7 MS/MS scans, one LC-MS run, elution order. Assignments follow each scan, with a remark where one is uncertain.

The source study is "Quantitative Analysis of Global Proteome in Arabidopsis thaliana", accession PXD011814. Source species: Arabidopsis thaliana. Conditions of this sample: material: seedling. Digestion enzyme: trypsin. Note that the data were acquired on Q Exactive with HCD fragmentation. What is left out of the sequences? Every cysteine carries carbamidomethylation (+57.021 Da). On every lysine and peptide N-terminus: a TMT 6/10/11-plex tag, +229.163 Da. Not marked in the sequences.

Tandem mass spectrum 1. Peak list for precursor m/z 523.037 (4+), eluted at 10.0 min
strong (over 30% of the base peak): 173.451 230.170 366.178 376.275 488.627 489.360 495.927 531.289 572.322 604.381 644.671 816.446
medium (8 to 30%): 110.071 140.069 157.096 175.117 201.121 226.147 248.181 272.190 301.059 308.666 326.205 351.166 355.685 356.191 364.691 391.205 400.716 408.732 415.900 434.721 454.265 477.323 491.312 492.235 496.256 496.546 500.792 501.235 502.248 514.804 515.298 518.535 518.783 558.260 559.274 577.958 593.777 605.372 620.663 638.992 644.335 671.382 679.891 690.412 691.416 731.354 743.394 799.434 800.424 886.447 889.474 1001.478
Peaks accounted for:
230.170: intact tag
308.666: b3(2+)
366.178: b4(2+)
376.275: y1
408.732: y5(2+)
495.927: b9(3+)
518.535: p-H2O(4+)
518.783: p-NH3(4+)
671.382: y8-NH3(2+)
679.891: y8(2+)
731.354: b4
743.394: b9(2+)
800.424: b10(2+)
816.446: y5
Proposed peptide: DRDDQGKPDNNK
Reliability: low, 40%

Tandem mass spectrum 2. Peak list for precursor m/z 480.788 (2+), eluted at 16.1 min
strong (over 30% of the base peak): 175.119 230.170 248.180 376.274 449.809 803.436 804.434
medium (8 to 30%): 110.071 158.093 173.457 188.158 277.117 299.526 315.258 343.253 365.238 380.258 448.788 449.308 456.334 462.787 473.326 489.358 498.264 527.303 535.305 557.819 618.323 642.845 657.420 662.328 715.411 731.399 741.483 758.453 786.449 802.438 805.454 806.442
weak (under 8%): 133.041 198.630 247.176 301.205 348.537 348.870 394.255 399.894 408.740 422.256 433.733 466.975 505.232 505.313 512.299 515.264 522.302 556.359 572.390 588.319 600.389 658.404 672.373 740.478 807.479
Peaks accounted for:
158.093: y1-NH3
175.119: y1
230.170: intact tag
315.258: a1
343.253: b1
456.334: b2
505.232: y5
600.389: b4
618.323: y6
657.420: b5
758.453: a6
786.449: b6
Proposed peptide: IIGSGER
Reliability: moderate, 65%

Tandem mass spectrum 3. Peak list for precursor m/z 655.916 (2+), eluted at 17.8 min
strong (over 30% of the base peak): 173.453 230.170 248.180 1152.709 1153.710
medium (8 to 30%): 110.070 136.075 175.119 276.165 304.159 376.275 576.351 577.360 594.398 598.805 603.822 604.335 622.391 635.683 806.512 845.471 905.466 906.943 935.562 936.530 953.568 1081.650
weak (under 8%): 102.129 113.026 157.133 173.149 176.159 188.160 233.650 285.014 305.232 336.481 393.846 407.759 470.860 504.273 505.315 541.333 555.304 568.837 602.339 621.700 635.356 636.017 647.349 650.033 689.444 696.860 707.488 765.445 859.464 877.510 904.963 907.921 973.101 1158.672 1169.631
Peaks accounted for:
110.070: immonium H
230.170: intact tag
376.275: y1
505.315: y2
576.351: y3
594.398: a3
622.391: b3
689.444: y4
806.512: b5
935.562: b6
Proposed peptide: HRVLAEK
Reliability: low, 45%

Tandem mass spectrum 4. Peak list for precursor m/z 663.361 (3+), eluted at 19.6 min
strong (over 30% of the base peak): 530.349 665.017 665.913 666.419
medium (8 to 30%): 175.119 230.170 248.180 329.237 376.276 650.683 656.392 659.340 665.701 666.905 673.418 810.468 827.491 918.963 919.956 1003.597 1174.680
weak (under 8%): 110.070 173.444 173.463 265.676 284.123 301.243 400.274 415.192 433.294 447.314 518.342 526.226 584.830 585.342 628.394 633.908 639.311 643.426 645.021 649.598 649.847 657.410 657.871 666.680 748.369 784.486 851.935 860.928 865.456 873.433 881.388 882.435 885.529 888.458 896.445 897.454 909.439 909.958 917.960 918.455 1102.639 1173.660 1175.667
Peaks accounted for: -
Proposed peptide: unidentified

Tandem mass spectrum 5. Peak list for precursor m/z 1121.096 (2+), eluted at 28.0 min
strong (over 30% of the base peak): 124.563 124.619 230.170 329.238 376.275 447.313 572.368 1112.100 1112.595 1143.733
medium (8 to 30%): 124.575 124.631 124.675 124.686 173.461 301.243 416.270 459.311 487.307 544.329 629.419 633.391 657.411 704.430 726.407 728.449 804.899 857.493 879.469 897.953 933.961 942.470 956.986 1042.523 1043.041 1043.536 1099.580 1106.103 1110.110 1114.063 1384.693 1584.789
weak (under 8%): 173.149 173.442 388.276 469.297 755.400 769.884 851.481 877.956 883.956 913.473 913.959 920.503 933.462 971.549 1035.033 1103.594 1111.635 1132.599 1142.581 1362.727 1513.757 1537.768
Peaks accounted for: -
Proposed peptide: none found

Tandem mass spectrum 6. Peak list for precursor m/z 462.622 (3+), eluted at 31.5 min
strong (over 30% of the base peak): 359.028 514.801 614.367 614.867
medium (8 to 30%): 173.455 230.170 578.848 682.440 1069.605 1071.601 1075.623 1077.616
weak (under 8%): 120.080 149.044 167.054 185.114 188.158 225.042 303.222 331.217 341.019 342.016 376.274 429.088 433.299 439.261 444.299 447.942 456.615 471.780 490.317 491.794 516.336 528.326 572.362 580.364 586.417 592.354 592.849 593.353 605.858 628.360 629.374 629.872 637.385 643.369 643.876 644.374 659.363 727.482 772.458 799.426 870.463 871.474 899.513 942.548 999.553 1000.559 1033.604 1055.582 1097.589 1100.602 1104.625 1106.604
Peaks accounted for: -
Proposed peptide: unknown

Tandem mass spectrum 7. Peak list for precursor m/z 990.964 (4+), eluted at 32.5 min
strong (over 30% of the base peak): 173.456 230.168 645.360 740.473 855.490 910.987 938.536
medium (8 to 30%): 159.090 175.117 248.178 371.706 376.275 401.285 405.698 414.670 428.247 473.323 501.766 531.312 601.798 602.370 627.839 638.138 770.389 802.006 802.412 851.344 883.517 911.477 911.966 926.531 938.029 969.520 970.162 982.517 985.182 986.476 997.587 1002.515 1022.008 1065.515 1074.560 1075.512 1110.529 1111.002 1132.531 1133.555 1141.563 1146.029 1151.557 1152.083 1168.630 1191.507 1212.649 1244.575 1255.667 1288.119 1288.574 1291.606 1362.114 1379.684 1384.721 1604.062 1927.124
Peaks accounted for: -
Proposed peptide: unidentified